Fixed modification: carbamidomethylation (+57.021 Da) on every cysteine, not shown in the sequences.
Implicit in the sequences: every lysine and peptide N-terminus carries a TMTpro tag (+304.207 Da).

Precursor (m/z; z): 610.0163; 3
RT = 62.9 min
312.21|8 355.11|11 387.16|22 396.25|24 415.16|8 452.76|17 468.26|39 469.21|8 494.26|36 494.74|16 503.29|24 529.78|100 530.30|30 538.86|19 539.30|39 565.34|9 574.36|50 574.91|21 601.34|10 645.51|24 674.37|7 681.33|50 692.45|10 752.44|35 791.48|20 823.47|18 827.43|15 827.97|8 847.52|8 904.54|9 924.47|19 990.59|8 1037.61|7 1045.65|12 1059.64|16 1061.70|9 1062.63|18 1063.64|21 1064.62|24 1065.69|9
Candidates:
  GTQTVLTAAAAAGVHR (confidence 99%)
Elemental formula: C72[13C]7H135N23[15N]2O24 | Calculated monoisotopic mass: 1827.0287 Da | Backbone bonds with an ion: 10 of 15 | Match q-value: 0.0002 | Precursor neutral mass: 1827.027 Da
Ion assignments:
312.21|8(y2) 355.11|11(?) 387.16|22(?) 396.25|24(b5^2+) 415.16|8(?) 452.76|17(b6^2+) 468.26|39(y4) 469.21|8(y4 13C) 494.26|36(?) 494.74|16(?) 503.29|24(b7^2+) 529.78|100(b8-H2O^2+) 530.30|30(?) 538.86|19(b8^2+) 539.30|39(y5) 565.34|9(b9-H2O^2+) 574.36|50(b9^2+) 574.91|21(?) 601.34|10(?) 645.51|24(b11^2+) 674.37|7(?) 681.33|50(y7) 692.45|10(b4) 752.44|35(y8) 791.48|20(b5) 823.47|18(y9) 827.43|15(b15^2+) 827.97|8(?) 847.52|8(?) 904.54|9(b6) 924.47|19(y10) 990.59|8(?) 1037.61|7(y11) 1045.65|12(?) 1059.64|16(b8-NH3) 1061.70|9(?) 1062.63|18(?) 1063.64|21(?) 1064.62|24(?) 1065.69|9(?)

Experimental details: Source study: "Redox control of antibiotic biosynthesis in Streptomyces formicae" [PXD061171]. Sample origin: Streptomyces formicae. Conditions of this sample: material: whole-cell biomass; medium: SFM agar; time: 5 days growth. Peptides were produced with trypsin as the protease. MS2 spectra: CID, acquired on Orbitrap Eclipse. Expect fragment mass errors of up to 0.5 m/z.